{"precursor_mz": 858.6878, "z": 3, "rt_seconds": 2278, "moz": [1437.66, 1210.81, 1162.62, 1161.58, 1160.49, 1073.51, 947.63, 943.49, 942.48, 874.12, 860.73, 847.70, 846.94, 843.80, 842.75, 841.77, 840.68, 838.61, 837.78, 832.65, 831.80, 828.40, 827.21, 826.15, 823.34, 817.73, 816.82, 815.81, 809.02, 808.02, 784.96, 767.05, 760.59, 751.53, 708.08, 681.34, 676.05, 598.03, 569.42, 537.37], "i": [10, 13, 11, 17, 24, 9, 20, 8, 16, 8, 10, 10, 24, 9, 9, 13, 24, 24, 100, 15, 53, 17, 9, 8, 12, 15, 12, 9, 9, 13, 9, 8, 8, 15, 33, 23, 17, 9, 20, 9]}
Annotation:
y6+	681.34
y7+ +F	828.40
y8+ +N	942.48
y9+ +M	1073.51
y9++	537.37
y10+ +S	1160.49
y13+ +GGY	1437.66
y22++	1210.81
b8+	760.59
b11++ +M(ox)DD	569.42
b12++ +G	598.03
b14++ +GY	708.08
b15++ +S	751.53
b16++ +M	816.82
b17++ +N	874.12
b18++ +F	947.63
y15-NH3++	826.15
y8+ M+1	943.49
y10+ M+1	1161.58
ID: GPPSR(me)GGHM(ox)DDGGYSMNFNMSSSR (confidence 0.90)
Mods: methylation on R5 and oxidation on M9
Molecular formula: C103H156N34O38S3
Mass error: -2.6 ppm
Cleavages seen: 9 of 23
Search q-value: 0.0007
Observed mass: 2573.042 Da

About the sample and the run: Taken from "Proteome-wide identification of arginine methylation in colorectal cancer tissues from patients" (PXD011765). Sample origin: Homo sapiens. Pooled tumour tissue lysed in urea, reduced, alkylated, trypsin digested, C18 desalted; PTMScan MMA or ADMA motif antibody enrichment; nanoLC C18 120-min gradient, LTQ Orbitrap Velos top-20 data-dependent CID. Sample conditions: material: colon tumour tissue, pooled from 10 patients; clinical group: colorectal cancer stage II and III. The sample was digested using trypsin. Recorded with CID fragmentation (instrument: LTQ Orbitrap Velos). Low-resolution MS/MS; allow 0.5 m/z on fragment masses.